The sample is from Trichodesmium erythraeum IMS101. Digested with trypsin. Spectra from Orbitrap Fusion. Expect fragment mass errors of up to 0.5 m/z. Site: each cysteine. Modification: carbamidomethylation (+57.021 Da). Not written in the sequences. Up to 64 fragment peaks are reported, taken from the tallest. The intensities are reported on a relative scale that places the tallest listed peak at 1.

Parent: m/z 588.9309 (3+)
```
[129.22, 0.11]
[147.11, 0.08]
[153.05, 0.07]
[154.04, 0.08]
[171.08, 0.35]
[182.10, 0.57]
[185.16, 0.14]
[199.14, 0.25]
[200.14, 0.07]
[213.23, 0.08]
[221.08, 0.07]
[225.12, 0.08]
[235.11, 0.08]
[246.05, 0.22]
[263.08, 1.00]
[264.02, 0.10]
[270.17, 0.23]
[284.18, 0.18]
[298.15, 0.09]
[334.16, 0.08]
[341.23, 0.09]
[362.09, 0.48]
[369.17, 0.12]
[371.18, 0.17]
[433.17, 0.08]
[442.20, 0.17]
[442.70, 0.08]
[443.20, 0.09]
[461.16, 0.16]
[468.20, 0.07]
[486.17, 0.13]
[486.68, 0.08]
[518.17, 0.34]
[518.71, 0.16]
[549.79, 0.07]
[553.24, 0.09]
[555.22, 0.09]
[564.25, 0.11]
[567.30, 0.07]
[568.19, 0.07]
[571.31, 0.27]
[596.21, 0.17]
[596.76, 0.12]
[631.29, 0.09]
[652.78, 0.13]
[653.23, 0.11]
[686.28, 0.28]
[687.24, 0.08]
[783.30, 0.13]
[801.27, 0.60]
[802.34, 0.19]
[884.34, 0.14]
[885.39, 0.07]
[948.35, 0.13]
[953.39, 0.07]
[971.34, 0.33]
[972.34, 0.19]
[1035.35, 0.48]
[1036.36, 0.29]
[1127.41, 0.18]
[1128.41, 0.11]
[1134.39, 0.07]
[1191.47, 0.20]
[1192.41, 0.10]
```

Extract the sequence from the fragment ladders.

The precursor has m/z 588.9309 and charge 3+, which gives a neutral mass of 1763.771 Da.

From a start of water plus a proton (19.018), the y ions read from the C-terminal end:
y1 147.11: +128.09 = K/Q
y2 284.18: +137.07 = H
y3 371.18: +87.00 = S
y4 442.20: +71.02 = A
y5 571.31: +129.11 = E
y6 686.28: +114.97 = D
y7 801.27: +114.99 = D
y8 948.35: +147.08 = possibly F, or M(+15.99)
y9 1035.35: +87.00 = S
y10 1134.39: +99.04 = V
y11 1191.47: +57.08 = G
Between the last y ion and the whole peptide (MH+): 573.31 = an unresolved gap

b series, read from the N-terminus, starting from a proton (1.007):
b2 263.08: +262.07 = a gap that could be D + F, or D + M(+15.99), or M + M, or V + Y
b3 362.09: +99.01 = V
b4 461.16: +99.07 = V
b6 631.29: +170.13 = a gap that could be A + V, or G + L/I

From b 461.16, y 1191.47 and the neutral mass: 113.16 = L/I

From these steps alone: (262.07 Da)VVLGVS(147.08 Da)DDEASH(K/Q). Read L as L or I.

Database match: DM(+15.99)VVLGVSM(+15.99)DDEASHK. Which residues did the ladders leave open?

262.07: DM(+15.99), 262.062 by calculation
147.08: M(+15.99), 147.035 by calculation
Peptide mass: 1763.771 Da (calculated).

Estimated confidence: near certain, 99%
Ion assignments:
147.11,y1
235.11,a2
263.08,b2
284.18,y2
334.16,a3
362.09,b3
371.18,y3
433.17,a4
442.20,y4
461.16,b4
518.17,y9^2+
553.24,y5-18
571.31,y5
596.21,y11^2+
631.29,b6
652.78,y12^2+
686.28,y6
687.24,y6 M+1
783.30,y7-18
801.27,y7
802.34,y7 M+1
948.35,y8
1035.35,y9
1036.36,y9 M+1
1134.39,y10
1191.47,y11
1192.41,y11 M+1